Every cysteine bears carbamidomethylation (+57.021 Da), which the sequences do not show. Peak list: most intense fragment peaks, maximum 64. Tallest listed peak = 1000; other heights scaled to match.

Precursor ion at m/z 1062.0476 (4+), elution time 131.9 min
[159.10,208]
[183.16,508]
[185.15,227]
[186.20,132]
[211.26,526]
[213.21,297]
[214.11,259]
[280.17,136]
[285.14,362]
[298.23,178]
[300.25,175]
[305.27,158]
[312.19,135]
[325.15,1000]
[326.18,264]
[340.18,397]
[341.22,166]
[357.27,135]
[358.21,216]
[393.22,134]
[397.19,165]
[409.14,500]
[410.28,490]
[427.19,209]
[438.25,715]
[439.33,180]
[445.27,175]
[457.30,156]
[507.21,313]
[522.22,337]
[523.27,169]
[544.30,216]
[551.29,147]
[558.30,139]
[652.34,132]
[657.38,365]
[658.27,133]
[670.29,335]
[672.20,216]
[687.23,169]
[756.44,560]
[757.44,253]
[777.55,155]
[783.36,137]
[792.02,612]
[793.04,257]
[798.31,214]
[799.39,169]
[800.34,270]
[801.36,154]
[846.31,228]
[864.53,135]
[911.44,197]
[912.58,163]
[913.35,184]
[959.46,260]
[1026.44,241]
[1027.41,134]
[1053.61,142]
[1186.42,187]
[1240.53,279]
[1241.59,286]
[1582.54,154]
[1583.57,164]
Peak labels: 305.27 y3 +GTK, 507.21 y5 +SD, 670.29 y6 +Y, 798.31 y7 +Q, 911.44 y8 +I, 1026.44 y9 +D, 1186.42 y10 +C, 792.02 y13 2+ +PLW, 213.21 b2 +LV, 300.25 b3 +S, 397.19 b4 +P, 544.30 b5 +F, 657.38 b6 +L, 756.44 b7 +V, 652.34 y6-H2O, 1240.53 b12-H2O, 1241.59 b12-NH3, 1053.61 b20-H2O 2+, 185.15 a2, 159.10 imm. W, 658.27 b6 isotope, 757.44 b7 isotope, 1027.41 y9 isotope
ID: LVSPFLVDDNGTTLTLPINIPLESIPLWCDIQYSDGTK, 0.90
Elemental formula: C193H302N44O61S
Theoretical neutral mass: 4244.1603 Da
Error: +0.2 ppm
Protein match: Putative virion structural protein 26 (SPN3US_0259, G5DF02)
Location: 219-256
Organism: Salmonella phage

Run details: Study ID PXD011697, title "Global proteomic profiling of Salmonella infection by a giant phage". The biological source of the sample is Salmonella phage SPN3US. Conditions of this sample: material: cells; medium: M9CA medium with glucose. Proteolysis was carried out with trypsin. For these measurements the instrument was Orbitrap Fusion Lumos. Fragment tolerance: 0.5 m/z.